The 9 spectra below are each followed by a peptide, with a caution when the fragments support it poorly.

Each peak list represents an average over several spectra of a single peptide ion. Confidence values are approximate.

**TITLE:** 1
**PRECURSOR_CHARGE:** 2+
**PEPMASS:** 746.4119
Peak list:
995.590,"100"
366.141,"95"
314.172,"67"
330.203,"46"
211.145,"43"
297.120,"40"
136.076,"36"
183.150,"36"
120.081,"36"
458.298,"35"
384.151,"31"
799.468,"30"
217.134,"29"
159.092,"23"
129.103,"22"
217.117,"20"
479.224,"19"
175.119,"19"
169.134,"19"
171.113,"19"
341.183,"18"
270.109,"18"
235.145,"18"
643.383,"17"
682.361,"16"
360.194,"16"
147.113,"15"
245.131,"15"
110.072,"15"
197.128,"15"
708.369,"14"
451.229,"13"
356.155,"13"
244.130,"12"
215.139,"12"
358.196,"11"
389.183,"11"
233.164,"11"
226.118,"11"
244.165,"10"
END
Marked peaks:
y1	147.113
y4	458.298
y6	643.383
y8	799.468
y10	995.590
b3	297.120
b4	384.151
y1-H2O	129.103
b4-H2O	366.141
b5-H2O	479.224
a4	356.155
Proposed sequence: E(pyro)GQSLPVGVGQPTLK [high, 99%]

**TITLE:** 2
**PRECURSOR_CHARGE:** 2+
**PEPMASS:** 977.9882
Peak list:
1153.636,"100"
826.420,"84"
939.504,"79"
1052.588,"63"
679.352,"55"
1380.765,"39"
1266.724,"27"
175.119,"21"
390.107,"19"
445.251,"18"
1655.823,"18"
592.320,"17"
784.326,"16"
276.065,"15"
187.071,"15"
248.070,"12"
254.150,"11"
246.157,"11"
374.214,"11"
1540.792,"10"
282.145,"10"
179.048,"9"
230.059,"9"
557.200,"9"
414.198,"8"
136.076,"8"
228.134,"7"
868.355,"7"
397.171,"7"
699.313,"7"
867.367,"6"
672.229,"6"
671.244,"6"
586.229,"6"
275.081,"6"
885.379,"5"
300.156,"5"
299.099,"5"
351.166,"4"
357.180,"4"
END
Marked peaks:
y1	175.119
y2	246.157
y3	374.214
y4	445.251
y5	592.320
y6	679.352
y7	826.420
y8	939.504
y9	1052.588
y10	1153.636
y11	1266.724
y12	1380.765
y13	1540.792
y14	1655.823
b2	187.071
b3	300.156
b3-H2O	282.145
b4-H2O	397.171
b5-H2O	557.200
b6-H2O	671.244
b6-NH3	672.229
b7-H2O	784.326
b8-H2O	885.379
NL internal	228.134
N(deam)C(cam)-CO internal	248.070
C(cam)N internal	275.081
N(deam)C(cam) internal	276.065
N(deam)C(cam)N internal	390.107
Proposed sequence: EGIN(deam)C(cam)NLTLLFSFAQAR [high, 99%]

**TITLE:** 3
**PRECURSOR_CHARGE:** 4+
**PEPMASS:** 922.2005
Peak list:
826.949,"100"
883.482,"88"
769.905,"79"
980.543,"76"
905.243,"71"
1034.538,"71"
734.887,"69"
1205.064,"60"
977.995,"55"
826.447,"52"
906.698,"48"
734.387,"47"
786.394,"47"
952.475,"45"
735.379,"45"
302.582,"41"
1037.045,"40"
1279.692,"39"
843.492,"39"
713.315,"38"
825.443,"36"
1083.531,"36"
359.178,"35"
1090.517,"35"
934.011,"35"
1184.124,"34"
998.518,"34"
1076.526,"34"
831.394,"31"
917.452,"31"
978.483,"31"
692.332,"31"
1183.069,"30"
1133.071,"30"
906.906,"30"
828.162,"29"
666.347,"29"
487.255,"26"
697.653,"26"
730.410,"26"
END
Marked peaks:
y6	730.410
y7	843.492
y8	980.543
y11	1279.692
y13++	734.387
y14++	769.905
y15++	826.447
y25+++	952.475
b7	831.394
y13++ iso1	734.887
y13++ iso2	735.379
y15++ iso1	826.949
Proposed sequence: EDPSFRVWTDEESNQTIIAGMGELHLDIIVDR [fairly high, 90%]

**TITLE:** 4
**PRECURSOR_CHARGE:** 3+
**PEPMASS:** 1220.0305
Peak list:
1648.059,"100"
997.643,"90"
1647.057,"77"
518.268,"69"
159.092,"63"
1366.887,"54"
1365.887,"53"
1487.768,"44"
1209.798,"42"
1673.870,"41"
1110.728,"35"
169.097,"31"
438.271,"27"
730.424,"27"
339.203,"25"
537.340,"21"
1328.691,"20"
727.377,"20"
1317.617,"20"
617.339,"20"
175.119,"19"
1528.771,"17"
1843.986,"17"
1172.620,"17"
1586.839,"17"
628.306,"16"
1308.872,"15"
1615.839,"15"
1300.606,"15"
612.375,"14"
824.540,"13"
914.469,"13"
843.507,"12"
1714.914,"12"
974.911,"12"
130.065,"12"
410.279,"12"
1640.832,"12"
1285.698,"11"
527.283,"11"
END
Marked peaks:
y1	175.119
y9	997.643
y10	1110.728
y11	1209.798
y12	1308.872
y13	1365.887
y16	1647.057
b6	628.306
b7	727.377
b14	1528.771
b12-H2O	1300.606
PALG internal	339.203
PALGV internal	438.271
PALGVV internal	537.340
W immonium	159.092
y13 iso1	1366.887
y16 iso1	1648.059
Proposed sequence: EAGAWLVNFN(deam)NTPILWAIPALGVVLPLLTILTAR [very low, 30%]; or EAGAWLVNFNN(deam)TPILWAIPALGVVLPLLTILTAR [very low, 30%]; or EAGAWLVN(deam)FNNTPILWAIPALGVVLPLLTILTAR [very low, 25%]
Positional isomers that this scan does not fully resolve.

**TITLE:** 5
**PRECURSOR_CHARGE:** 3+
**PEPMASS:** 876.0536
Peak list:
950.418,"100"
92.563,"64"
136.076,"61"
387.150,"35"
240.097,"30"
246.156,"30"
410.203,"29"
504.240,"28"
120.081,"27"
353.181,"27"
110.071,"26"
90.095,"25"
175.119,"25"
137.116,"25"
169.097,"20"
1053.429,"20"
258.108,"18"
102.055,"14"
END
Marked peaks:
y1	175.119
y2	246.156
y4	504.240
y8	950.418
y9	1053.429
b2	258.108
b2-H2O	240.097
b3-H2O	353.181
b4-H2O	410.203
a1	102.055
PA internal	169.097
PSSD internal	387.150
Y immonium	136.076
Proposed sequence: EQLGLPSSDTEISDTCPAYDEEAR [fairly high, 90%]

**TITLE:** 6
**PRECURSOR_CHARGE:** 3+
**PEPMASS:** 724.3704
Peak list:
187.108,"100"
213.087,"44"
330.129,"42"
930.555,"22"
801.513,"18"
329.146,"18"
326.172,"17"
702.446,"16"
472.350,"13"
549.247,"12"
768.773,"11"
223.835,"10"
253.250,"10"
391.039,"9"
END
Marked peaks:
y4	472.350
y6	702.446
y7	801.513
y8	930.555
b3	330.129
a2	187.108
PD internal	213.087
PDI internal	326.172
Proposed sequence: DVN(deam)VPDIGSDEVEVTEILVK [fairly high, 90%]

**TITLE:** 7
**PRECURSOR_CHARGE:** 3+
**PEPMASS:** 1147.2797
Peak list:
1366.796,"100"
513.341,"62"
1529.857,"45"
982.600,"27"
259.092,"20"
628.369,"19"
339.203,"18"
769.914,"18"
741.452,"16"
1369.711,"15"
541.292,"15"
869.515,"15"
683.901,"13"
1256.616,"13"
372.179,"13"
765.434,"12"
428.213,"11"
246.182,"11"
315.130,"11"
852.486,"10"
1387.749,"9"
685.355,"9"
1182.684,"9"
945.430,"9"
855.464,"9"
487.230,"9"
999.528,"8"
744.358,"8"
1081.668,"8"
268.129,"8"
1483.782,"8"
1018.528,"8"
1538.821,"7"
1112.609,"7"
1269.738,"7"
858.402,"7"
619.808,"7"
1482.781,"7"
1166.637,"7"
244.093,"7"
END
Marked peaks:
y2	246.182
y5	513.341
y6	628.369
y7	741.452
y8	869.515
y9	982.600
y10	1081.668
y12	1269.738
y13	1366.796
y13++	683.901
y14	1529.857
y14++	765.434
b2	259.092
b3	372.179
b6	744.358
b7	858.402
b8	945.430
b11	1256.616
b12	1369.711
b13	1482.781
y8-NH3	852.486
LPQ internal	339.203
PQFN internal	487.230
b13 iso1	1483.782
Proposed sequence: EELPQFNSPTILLAEN(deam)IYPSTVLQLDPAVVK [high, 99%]

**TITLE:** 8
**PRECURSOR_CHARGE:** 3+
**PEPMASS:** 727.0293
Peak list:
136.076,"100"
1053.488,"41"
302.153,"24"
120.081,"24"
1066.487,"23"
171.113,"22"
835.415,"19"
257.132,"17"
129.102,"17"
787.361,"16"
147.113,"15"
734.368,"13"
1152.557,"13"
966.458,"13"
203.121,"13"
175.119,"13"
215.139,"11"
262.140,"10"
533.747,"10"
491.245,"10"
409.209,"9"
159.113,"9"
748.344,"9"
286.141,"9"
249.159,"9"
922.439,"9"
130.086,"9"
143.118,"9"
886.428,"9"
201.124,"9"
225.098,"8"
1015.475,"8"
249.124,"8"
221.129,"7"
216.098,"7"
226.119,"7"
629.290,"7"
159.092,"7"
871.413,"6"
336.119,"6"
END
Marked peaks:
y1	147.113
y5	491.245
y8	734.368
y9	835.415
y10	966.458
y11	1053.488
y12	1152.557
y1-H2O	129.102
y1-NH3	130.086
y9-H2O++	409.209
a2	215.139
SAG internal	216.098
Proposed sequence: ELAGNPKVAM(ox)VSMTGSVSAGEK [fairly high, 90%]

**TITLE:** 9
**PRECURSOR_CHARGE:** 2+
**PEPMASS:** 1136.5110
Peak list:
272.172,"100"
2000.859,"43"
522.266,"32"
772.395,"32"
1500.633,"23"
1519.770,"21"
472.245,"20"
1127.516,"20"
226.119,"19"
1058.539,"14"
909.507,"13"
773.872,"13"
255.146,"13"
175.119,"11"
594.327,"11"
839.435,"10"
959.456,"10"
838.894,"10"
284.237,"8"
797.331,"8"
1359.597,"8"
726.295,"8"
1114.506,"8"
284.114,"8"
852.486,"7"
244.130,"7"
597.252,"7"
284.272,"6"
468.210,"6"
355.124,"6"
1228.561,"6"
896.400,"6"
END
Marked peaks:
y1	175.119
y2	272.172
y8	772.395
y10++	522.266
y15++	773.872
y18++	959.456
b3	355.124
b4	468.210
b5	597.252
b6	726.295
b7	797.331
b8	896.400
b13	1500.633
b19	2000.859
y2-NH3	255.146
y12-NH3	1228.561
y13-NH3	1359.597
p-H2O++	1127.516
Proposed sequence: E(pyro)NELEEAVMSDRDTGAAAEPR [high, 99%]

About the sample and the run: Sample: Escherichia coli. Acquired with HCD fragmentation.